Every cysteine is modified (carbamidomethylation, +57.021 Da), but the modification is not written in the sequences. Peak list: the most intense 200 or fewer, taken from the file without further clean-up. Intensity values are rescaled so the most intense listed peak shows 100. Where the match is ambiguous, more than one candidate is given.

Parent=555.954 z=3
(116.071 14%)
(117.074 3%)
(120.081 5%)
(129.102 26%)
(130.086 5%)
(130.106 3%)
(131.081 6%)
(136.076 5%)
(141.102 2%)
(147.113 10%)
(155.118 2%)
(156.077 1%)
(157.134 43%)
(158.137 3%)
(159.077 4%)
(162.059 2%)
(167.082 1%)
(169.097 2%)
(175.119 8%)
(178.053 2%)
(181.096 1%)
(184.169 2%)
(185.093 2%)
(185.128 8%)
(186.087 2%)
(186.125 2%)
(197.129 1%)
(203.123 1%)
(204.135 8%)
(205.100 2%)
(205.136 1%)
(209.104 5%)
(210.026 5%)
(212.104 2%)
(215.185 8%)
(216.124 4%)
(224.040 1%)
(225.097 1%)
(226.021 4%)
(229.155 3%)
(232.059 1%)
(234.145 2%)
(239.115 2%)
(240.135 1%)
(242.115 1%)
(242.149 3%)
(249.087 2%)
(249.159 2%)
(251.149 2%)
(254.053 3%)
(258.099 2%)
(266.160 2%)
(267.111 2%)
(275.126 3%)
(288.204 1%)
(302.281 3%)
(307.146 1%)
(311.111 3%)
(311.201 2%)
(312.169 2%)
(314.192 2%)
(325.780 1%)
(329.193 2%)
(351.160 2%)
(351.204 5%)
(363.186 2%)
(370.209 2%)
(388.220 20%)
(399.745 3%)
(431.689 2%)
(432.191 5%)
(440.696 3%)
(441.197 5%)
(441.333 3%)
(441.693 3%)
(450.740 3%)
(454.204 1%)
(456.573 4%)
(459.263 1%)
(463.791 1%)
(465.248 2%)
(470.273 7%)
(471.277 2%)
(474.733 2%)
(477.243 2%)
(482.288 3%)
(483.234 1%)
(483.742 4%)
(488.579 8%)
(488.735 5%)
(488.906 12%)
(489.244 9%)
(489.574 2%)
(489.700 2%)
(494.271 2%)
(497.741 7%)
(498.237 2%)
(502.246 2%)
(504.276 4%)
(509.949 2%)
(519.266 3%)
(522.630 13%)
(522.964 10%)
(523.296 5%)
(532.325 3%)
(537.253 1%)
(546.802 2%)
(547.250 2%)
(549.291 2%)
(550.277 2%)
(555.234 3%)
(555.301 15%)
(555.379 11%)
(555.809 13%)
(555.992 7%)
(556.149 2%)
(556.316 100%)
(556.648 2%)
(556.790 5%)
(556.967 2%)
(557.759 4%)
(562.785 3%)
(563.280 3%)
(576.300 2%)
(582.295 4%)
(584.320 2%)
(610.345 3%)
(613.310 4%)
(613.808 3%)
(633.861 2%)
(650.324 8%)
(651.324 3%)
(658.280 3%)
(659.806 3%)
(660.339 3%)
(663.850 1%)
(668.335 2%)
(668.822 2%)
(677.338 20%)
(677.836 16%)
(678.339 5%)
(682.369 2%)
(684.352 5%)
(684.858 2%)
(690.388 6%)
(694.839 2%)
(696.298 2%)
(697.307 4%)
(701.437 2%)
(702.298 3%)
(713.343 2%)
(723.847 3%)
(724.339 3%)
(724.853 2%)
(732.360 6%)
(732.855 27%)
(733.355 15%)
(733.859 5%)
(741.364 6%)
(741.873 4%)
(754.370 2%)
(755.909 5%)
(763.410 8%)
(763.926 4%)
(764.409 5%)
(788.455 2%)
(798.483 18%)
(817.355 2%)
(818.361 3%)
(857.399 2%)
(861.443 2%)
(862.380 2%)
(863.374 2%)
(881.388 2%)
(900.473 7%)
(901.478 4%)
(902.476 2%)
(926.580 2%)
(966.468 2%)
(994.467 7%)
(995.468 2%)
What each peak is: 147.11 y1 +K, 204.14 y2 +G, 351.20 y3 +F, 465.25 y4 +N, 650.32 y6 +GQ, 763.41 y7 +L, 900.47 y8 +H, 450.74 y8++, 519.27 y9++ +H, 562.79 y10++ +S, 613.31 y11++ +T, 677.34 y13++ +GA, 741.36 y14++ +Q, 185.13 b2 +AI, 370.21 b4 +QG, 129.10 y1-H2O, 130.09 y1-NH3, 186.13 y2-H2O, 668.34 y13-H2O++, 668.82 y13-NH3++, 732.36 y14-H2O++, 732.86 y14-NH3++, 157.13 a2, 550.28 precursor-NH3+++, 120.08 immonium F, 130.11 y1-H2O 13C, 158.14 a2 13C, 205.14 y2 13C, 613.81 y11++ 13C, 651.32 y6 13C, 677.84 y13++ 13C, 678.34 y13++ 13C2, 733.36 y14-NH3++ 13C, 733.86 y14-NH3++ 13C2, 741.87 y14++ 13C, 764.41 y7 13C, 901.48 y8 13C, 902.48 y8 13C2
Call: AIQGATSHHLGQNFGK (99%)
Mods: none | Theoretical neutral mass: 1664.8383 Da | Cleavages seen: 13 of 15 | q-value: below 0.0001 | Protein match: proline--tRNA ligase (Esi_0005_0252, D8LNW5) | Organism: Ectocarpus siliculosus | Measured neutral mass: 1664.840 Da | Residues the ladder does not order: A1-I2, G11-Q12

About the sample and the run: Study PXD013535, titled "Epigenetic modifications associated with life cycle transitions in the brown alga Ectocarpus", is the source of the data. The origin of the sample is Ectocarpus siliculosus. Recorded for this sample: strain: Ec32; material: histones from isolated nuclei; extract: acid-extracted histones, SDS-PAGE gel band, protease digest. Proteins were cut into peptides with trypsin. The fragmentation method was HCD, and the measurements were made on Q Exactive HF-X.